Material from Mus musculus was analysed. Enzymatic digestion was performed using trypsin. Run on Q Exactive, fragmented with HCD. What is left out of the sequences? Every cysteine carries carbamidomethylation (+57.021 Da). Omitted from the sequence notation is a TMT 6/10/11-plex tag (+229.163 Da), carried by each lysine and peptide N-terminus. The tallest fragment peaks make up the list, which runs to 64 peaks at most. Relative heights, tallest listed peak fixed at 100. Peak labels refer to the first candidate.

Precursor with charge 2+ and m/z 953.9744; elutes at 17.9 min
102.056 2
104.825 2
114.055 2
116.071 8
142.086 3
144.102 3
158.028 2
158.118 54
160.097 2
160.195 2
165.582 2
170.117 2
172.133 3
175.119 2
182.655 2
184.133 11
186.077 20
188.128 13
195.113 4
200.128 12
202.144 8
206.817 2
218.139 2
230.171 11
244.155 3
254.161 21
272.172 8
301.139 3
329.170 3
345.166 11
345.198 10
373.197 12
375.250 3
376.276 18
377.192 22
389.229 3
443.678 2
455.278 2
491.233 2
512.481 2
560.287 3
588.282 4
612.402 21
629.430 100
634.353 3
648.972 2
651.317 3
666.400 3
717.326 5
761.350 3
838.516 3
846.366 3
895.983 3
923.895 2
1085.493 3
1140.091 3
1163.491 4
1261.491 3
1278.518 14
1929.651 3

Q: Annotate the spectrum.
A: imm. E (102.06), tag ion (230.17), b1 (345.20), y1 (376.28), a3 (560.29), b3 (588.28), y3-NH3 (612.40), y3 (629.43), b4 (717.33), b5 (846.37), b8 (1163.49), b9-NH3 (1261.49), b9 (1278.52)

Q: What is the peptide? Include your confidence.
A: DNEEETTDDPRK, 99%